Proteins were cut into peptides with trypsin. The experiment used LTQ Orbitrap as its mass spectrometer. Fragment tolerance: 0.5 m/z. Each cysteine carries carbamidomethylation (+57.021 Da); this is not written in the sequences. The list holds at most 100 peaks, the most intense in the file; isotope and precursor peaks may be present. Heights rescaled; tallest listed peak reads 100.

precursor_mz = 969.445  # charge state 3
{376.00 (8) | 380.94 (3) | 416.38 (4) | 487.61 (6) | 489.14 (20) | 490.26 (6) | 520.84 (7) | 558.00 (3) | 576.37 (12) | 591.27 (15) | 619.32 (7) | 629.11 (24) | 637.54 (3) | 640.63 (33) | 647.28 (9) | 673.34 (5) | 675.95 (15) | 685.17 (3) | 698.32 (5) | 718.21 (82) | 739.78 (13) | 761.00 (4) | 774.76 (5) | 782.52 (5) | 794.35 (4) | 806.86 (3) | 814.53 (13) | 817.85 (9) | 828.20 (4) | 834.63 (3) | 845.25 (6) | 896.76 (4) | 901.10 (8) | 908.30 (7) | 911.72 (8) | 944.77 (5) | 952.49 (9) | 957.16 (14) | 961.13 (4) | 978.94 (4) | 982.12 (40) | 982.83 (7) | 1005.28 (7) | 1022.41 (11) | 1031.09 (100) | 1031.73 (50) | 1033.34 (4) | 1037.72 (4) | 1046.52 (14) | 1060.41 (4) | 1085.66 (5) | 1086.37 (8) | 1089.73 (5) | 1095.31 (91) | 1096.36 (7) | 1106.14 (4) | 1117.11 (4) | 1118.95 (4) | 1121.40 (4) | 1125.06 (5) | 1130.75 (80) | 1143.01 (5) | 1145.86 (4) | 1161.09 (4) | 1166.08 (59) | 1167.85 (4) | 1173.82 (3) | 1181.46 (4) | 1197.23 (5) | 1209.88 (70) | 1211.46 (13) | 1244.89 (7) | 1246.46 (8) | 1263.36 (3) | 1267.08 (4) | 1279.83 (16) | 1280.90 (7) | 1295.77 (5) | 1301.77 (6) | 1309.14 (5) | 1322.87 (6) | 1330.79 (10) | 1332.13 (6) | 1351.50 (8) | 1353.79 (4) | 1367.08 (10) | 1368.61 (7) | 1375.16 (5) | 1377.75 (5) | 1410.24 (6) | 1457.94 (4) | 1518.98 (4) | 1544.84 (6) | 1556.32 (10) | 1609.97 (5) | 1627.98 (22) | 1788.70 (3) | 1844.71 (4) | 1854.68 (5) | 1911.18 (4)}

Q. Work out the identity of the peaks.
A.
- 1031.09: y20^2+
- 1095.31: y21^2+
- 718.21: b7
- 1130.75: y22^2+
- 1209.88: y24^2+
- 1166.08: y23^2+
- 1031.73: b20^2+
- 982.12: y20-98^2+ or y19^2+
- 640.63: y12^2+
- 629.11: b6-18
- 1627.98: b16
- 489.14: b4
- 1279.83: y12
- 675.95: y13^2+
- 591.27: y12-98^2+
- 1046.52: y21-98^2+
- 739.78: y14^2+
- 814.53: b16^2+
- 576.37: b5
- 1367.08: b27^2+
- 647.28: b6
- 817.85: y16^2+
- 1086.37: y21-18^2+ or y21-17^2+
- 1280.90: y12 M+1
- 490.26: b4 M+1
- 673.34: y6
- 1197.23: b24-98^2+
- 1117.11: y23-98^2+
- 416.38: y4

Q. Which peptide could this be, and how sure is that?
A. (ac)-M(ox)DALSAAQPDLTGVQAPGS(ph)LGDQEGLAR
Chance of being right: 99%
Not ruled out: none found

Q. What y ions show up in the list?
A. y4, y6, y12, y13, y14, y16, y20, y21, y22, y23 and y24.

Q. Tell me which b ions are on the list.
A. b4, b5, b6, b7, b16, b20 and b27.

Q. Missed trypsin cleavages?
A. No.

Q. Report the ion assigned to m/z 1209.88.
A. m/z 1209.88, ion y24^2+, the last 24 residues (SAAQPDLTGVQAPGSLGDQEGLAR), charge 2+.